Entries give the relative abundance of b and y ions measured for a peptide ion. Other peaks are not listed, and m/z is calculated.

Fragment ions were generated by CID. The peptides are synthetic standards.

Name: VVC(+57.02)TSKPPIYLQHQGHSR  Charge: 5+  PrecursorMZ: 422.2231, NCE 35
478.2530 = 1000 (y12^3)
563.2811 = 151 (y9^2)
481.7494 = 94 (y8^2)
583.6445 = 76 (y15^3)
413.5511 = 74 (y10^3)
375.8564 = 54 (y9^3)
359.1747 = 50 (b3)
199.1441 = 47 (b2)
361.1781 = 41 (y6^2)
584.2899 = 36 (y5)
549.9620 = 36 (y14^3)
435.2311 = 32 (b8^2)
636.9881 = 28 (y16^3)
491.7731 = 26 (b9^2)
386.7047 = 19 (b7^2)
321.5020 = 19 (y8^3)
573.3048 = 18 (b10^2)
716.8759 = 16 (y12^2)
456.2314 = 15 (y4)
292.6486 = 11 (y5^2)
262.1510 = 11 (y2)
520.9513 = 10 (y13^3)
399.2099 = 9 (y3)
508.6061 = 8 (b13^3)
200.1086 = 8 (y3^2)
338.1783 = 8 (b6^2)
668.3495 = 7 (y11^2)
675.3494 = 6 (b6)
460.2224 = 6 (b4)
547.2545 = 6 (b5)
283.8073 = 5 (y7^3)
629.8469 = 5 (b11^2)
570.2995 = 4 (b15^3)
619.8231 = 3 (y10^2)
551.2924 = 3 (b14^3)
982.5390 = 3 (b9)
241.1211 = 2 (y6^3)
721.3488 = 2 (y6)
644.9965 = 2 (b17^3)
228.6193 = 2 (y4^2)
175.1190 = 1 (y1)
425.2073 = 1 (y7^2)
195.4348 = 1 (y5^3)
962.4915 = 1 (y8)
854.9456 = 1 (b15^2)
772.4022 = 1 (b7)
849.4074 = 1 (y7)
152.7486 = 1 (y4^3)
1145.6023 = 1 (b10)
762.4056 = 1 (b13^2)

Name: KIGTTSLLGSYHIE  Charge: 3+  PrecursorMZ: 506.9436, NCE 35
705.3203 = 1000 (y6)
407.7553 = 881 (b8^2)
686.3852 = 718 (b13^2)
701.4192 = 483 (b7)
409.7058 = 302 (y7^2)
353.1638 = 213 (y6^2)
479.7820 = 198 (b10^2)
561.2667 = 197 (y4)
561.3137 = 197 (b11^2)
648.2988 = 193 (y5)
814.5033 = 192 (b8)
436.2660 = 166 (b9^2)
351.2133 = 114 (b7^2)
629.8431 = 107 (b12^2)
588.3351 = 88 (b6)
818.4043 = 73 (y7)
639.3223 = 73 (y12^2)
695.8643 = 65 (y13^2)
466.2478 = 60 (y8^2)
324.6530 = 57 (y5^2)
261.1445 = 56 (y2)
398.2034 = 55 (y3)
242.1863 = 51 (b2)
400.2554 = 48 (b4)
148.0604 = 39 (y1)
299.2078 = 38 (b3)
501.3031 = 20 (b5)
871.5247 = 20 (b9)
294.6712 = 11 (b6^2)
281.1370 = 10 (y4^2)
560.2877 = 10 (y10^2)
251.1552 = 7 (b5^2)
958.5568 = 4 (b10)
150.1075 = 3 (b3^2)
931.4883 = 1 (y8)

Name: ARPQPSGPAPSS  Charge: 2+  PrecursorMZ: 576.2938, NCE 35
862.4530 = 1000 (b9)
290.1347 = 466 (y3)
453.2568 = 418 (b4)
924.4421 = 404 (y10)
699.3308 = 377 (y8)
523.7725 = 316 (b11^2)
515.2460 = 186 (y6)
637.3416 = 142 (b6)
228.1455 = 123 (b2)
480.2565 = 91 (b10^2)
694.3631 = 70 (b7)
458.2245 = 53 (y5)
431.7301 = 36 (b9^2)
550.3096 = 25 (b5)
540.7753 = 20 (y11^2)
791.4158 = 17 (b8)
193.0819 = 10 (y2)
602.2780 = 8 (y7)
361.1718 = 7 (y4)
396.2116 = 6 (b8^2)
827.3893 = 5 (y9)
325.1983 = 5 (b3)
959.5057 = 1 (b10)
1046.5377 = 1 (b11)
319.1745 = 1 (b6^2)
1080.5432 = 1 (y11)

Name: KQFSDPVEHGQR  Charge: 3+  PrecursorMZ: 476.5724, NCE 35
411.7145 = 1000 (y7^2)
606.2882 = 304 (b5)
650.3074 = 166 (y11^2)
626.3005 = 95 (y5)
586.2782 = 90 (y10^2)
497.2579 = 68 (y4)
360.1990 = 53 (y3)
249.1326 = 37 (y4^2)
627.2991 = 35 (b11^2)
512.7440 = 28 (y9^2)
822.4217 = 21 (y7)
534.7591 = 21 (b9^2)
703.3409 = 19 (b6)
802.4094 = 17 (b7)
313.6539 = 17 (y5^2)
352.1741 = 14 (b6^2)
931.4520 = 13 (b8)
363.1881 = 11 (y6^2)
725.3689 = 9 (y6)
175.1190 = 7 (y1)
404.2292 = 6 (b3)
303.1775 = 5 (y2)
303.6477 = 5 (b5^2)
469.2279 = 5 (y8^2)
257.1608 = 5 (b2)
466.2296 = 4 (b8^2)
1024.4806 = 3 (y9)
937.4486 = 3 (y8)
563.2698 = 3 (b10^2)
401.7083 = 2 (b7^2)
491.2613 = 2 (b4)
1125.5323 = 1 (b10)
202.6183 = 1 (b3^2)
152.0924 = 1 (y2^2)

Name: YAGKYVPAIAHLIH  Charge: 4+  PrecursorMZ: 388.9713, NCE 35
436.2610 = 1000 (y8^2)
291.1765 = 424 (y8^3)
440.2592 = 400 (y12^3)
463.9382 = 300 (y13^3)
341.6816 = 163 (b6^2)
235.1077 = 63 (b2)
235.1465 = 63 (y6^3)
420.2242 = 57 (b4)
682.3559 = 50 (b6)
519.3038 = 33 (y4)
590.3409 = 30 (y5)
352.2161 = 29 (y6^2)
156.0768 = 28 (y1)
567.3269 = 26 (y10^2)
583.2875 = 21 (b5)
421.2520 = 20 (y11^3)
703.4250 = 19 (y6)
485.7953 = 15 (y9^2)
324.1993 = 15 (y9^3)
295.6741 = 14 (y5^2)
382.2449 = 13 (y3)
378.5537 = 10 (y10^3)
260.1555 = 9 (y4^2)
269.1608 = 9 (y2)
466.6028 = 9 (b13^3)
428.9082 = 8 (b12^3)
482.2686 = 8 (b9^2)
425.7265 = 6 (b8^2)
774.4621 = 4 (y7)
210.6157 = 2 (b4^2)
642.8586 = 2 (b12^2)
871.5148 = 2 (y8)
586.3166 = 2 (b11^2)
197.4518 = 2 (y5^3)
699.4006 = 1 (b13^2)
850.4457 = 1 (b8)
631.3744 = 1 (y11^2)
1034.5669 = 1 (b10)
173.7728 = 1 (y4^3)
135.0840 = 1 (y2^2)

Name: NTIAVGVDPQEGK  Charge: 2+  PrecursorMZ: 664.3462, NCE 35
655.3774 = 1000 (b7)
829.4050 = 413 (y8)
673.3151 = 120 (y6)
558.2882 = 118 (y5)
928.4734 = 115 (y9)
999.5106 = 104 (y10)
499.2875 = 97 (b5)
400.2191 = 83 (b4)
772.3835 = 69 (y7)
770.4043 = 65 (b8)
1124.5582 = 53 (b11)
556.3090 = 53 (b6)
556.8010 = 53 (y11^2)
1112.5946 = 50 (y11)
607.3248 = 35 (y12^2)
500.2589 = 34 (y10^2)
329.1819 = 33 (b3)
1181.5797 = 24 (b12)
995.5156 = 23 (b10)
461.2354 = 21 (y4)
333.1768 = 15 (y3)
204.1343 = 13 (y2)
867.4570 = 12 (b9)
337.1612 = 10 (y6^2)
216.0979 = 9 (b2)
415.2061 = 5 (y8^2)

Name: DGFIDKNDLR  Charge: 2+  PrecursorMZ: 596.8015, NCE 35
288.2030 = 1000 (y2)
905.4000 = 849 (b8)
539.2880 = 706 (y9^2)
760.3948 = 474 (y6)
645.3679 = 306 (y5)
517.2729 = 176 (y4)
873.4789 = 171 (y7)
437.2431 = 152 (y7^2)
790.3730 = 152 (b7)
320.1241 = 147 (b3)
510.7773 = 118 (y8^2)
548.2351 = 70 (b5)
433.2082 = 41 (b4)
175.1190 = 36 (y1)
380.7010 = 32 (y6^2)
403.2299 = 32 (y3)
1018.4840 = 30 (b9)
323.1876 = 27 (y5^2)
676.3301 = 24 (b6)
509.7456 = 11 (b9^2)
1020.5472 = 6 (y8)
453.2036 = 5 (b8^2)
173.0557 = 2 (b2)
1077.5687 = 1 (y9)

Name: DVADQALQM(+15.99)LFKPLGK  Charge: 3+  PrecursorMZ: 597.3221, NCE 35
788.4318 = 1000 (y14^2)
752.9133 = 161 (y13^2)
631.3705 = 65 (y11^2)
695.3998 = 54 (y12^2)
215.1026 = 46 (b2)
539.3099 = 24 (y9^2)
286.1397 = 12 (b3)
529.2253 = 12 (b5)
401.1667 = 10 (b4)
542.3661 = 8 (y5)
475.2806 = 8 (y8^2)
713.3464 = 6 (b7)
414.2711 = 6 (y4)
837.9660 = 4 (y15^2)
737.3740 = 4 (b13^2)
949.5540 = 3 (y8)
802.5186 = 3 (y7)
689.4344 = 3 (y6)
822.4267 = 3 (b15^2)
793.9160 = 2 (b14^2)
988.4404 = 2 (b9)
1101.5245 = 1 (b10)
841.4050 = 1 (b8)
1248.5929 = 1 (b11)
317.2183 = 1 (y3)
204.1343 = 1 (y2)
207.6392 = 1 (y4^2)